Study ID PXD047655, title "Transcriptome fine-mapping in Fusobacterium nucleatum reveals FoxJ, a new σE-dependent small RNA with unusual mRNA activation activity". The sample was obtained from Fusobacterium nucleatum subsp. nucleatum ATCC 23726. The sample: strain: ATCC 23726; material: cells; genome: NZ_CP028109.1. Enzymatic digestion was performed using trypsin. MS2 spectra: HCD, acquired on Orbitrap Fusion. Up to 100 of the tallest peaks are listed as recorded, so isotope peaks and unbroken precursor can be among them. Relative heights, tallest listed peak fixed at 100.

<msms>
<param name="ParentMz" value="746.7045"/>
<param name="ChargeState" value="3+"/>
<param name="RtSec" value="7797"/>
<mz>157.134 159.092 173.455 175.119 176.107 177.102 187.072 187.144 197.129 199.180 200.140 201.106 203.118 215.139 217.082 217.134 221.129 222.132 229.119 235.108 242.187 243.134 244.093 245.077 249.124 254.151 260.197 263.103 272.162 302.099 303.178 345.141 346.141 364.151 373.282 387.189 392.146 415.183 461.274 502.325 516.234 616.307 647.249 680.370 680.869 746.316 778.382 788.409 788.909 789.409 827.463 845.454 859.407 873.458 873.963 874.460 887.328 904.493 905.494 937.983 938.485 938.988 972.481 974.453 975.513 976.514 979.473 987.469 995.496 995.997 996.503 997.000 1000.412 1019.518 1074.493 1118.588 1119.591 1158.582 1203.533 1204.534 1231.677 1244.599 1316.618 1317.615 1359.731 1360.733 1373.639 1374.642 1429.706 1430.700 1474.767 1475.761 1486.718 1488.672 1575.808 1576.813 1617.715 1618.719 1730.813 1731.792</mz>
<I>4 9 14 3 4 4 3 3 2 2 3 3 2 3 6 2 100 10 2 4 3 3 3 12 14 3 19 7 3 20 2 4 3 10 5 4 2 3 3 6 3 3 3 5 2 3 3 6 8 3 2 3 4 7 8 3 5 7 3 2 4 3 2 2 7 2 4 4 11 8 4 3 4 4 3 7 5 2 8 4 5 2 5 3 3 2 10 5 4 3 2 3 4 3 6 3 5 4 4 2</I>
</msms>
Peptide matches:
* TFDEGITDQIVDRMDEILK, 99%
Chemical formula: C96H156N24O35S | Cleavages seen: 13 of 18 | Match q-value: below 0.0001 | Residues whose order the peaks leave open: T1-F2, G5-I6, R13-D15, L18-K19
Peak annotations: 260.197 is y2, 373.282 is y3, 187.144 is y3^2, 502.325 is y4, 904.493 is y7, 1019.518 is y8, 1118.588 is y9, 1231.677 is y10, 1359.731 is y11, 680.370 is y11^2, 1474.767 is y12, 1575.808 is y13, 788.409 is y13^2, 873.458 is y15^2, 937.983 is y16^2, 995.496 is y17^2, 249.124 is b2, 364.151 is b3, 242.187 is y2-H2O, 221.129 is a2, 187.072 is internal EG, 197.129 is internal IT-H2O, 215.139 is internal IT, 217.082 is internal TD, 235.108 is internal FD-CO, 243.134 is internal EI, 244.093 is internal DQ, 245.077 is internal DE, 254.151 is internal GIT-H2O, 263.103 is internal FD, 272.162 is internal GIT, 302.099 is internal DEG, 345.141 is internal TDQ, 387.189 is internal GITD, 392.146 is internal FDE, 415.183 is internal DEGI, 222.132 is a2 isotope, 680.869 is y11^2 isotope, 788.909 is y13^2 isotope, 789.409 is y13^2 2nd isotope, 873.963 is y15^2 isotope, 874.460 is y15^2 2nd isotope, 905.494 is y7 isotope, 938.485 is y16^2 isotope, 938.988 is y16^2 2nd isotope, 995.997 is y17^2 isotope, 996.503 is y17^2 2nd isotope, 997.000 is y17^2 3rd isotope, 1119.591 is y9 isotope, 1360.733 is y11 isotope, 1475.761 is y12 isotope, 1576.813 is y13 isotope